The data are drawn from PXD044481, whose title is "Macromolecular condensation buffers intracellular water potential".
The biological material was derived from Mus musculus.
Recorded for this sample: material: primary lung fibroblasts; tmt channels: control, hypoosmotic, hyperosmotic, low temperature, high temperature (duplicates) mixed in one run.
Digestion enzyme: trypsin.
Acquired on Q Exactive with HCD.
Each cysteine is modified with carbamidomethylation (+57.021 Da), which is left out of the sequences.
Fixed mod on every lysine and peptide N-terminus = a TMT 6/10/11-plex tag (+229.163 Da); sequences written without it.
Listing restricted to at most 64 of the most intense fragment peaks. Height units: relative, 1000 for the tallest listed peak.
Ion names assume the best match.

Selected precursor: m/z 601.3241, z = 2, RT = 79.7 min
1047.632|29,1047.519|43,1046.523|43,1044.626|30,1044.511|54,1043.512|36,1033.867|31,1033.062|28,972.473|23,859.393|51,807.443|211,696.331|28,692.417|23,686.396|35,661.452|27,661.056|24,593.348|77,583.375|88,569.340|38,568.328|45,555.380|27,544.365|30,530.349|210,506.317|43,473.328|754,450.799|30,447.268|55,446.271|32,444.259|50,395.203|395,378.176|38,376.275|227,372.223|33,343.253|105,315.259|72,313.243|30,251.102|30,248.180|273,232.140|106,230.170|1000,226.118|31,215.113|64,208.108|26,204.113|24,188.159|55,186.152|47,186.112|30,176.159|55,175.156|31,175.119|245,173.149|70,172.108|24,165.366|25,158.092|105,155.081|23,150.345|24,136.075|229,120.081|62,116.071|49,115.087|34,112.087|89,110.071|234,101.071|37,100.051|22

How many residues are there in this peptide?
The peptide has 8 residues.

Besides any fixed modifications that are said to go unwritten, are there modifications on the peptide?
No reportable modification.

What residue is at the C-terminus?
Arginine (R).

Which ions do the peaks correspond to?
- 175.119: y1
- 232.140: y2
- 395.203: y3
- 696.331: y6
- 859.393: y7
- 343.253: b1
- 506.317: b2
- 593.348: b3
- 692.417: b4
- 807.443: b5
- 158.092: y1-NH3
- 215.113: y2-NH3
- 378.176: y3-NH3
- 315.259: a1
- 112.087: R-NH3 immonium
- 136.075: Y immonium
- 230.170: tag ion

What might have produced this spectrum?
- LYSVDYGR, 99%